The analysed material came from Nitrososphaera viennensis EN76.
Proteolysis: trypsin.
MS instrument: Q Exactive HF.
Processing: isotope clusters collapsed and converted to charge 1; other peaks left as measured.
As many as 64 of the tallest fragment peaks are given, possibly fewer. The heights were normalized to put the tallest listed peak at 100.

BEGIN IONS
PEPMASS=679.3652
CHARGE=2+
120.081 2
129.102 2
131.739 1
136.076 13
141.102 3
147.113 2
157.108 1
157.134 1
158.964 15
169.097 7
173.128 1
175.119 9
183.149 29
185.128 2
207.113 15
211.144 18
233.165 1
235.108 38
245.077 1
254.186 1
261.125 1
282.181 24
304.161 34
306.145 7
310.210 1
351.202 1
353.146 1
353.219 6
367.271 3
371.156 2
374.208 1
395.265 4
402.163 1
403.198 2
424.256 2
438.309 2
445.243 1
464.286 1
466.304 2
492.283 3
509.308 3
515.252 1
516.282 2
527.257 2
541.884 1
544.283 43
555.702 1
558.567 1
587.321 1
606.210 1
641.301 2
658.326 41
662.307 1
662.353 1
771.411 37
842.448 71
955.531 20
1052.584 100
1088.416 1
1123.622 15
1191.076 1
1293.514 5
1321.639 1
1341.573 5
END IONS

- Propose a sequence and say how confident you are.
  YAAPIALNPNTGR
Match confidence: secure, 99%

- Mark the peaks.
  175.12 y1+, 544.28 y5+, 658.33 y6+, 771.41 y7+, 842.45 y8+, 955.53 y9+, 1052.58 y10+, 1123.62 y11+, 235.11 b2+, 306.15 b3+, 403.20 b4+, 516.28 b5+, 587.32 b6+, 157.11 y1-H2O+, 527.26 y5-NH3+, 641.30 y6-NH3+, 207.11 a2+, 141.10 AP-CO internal, 157.13 IA-CO internal, 169.10 AP internal, 183.15 PI-CO internal, 185.13 IA internal, 211.14 PI internal, 282.18 API internal, 353.22 AAPI internal, 395.27 PIAL internal, 509.31 PIALN internal, 136.08 immonium Y

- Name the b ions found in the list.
  b2, b3, b4, b5 and b6.

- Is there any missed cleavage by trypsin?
  No missed cleavages.

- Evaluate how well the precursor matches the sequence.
  The computed m/z is 679.3648; the error is therefore +0.6 ppm.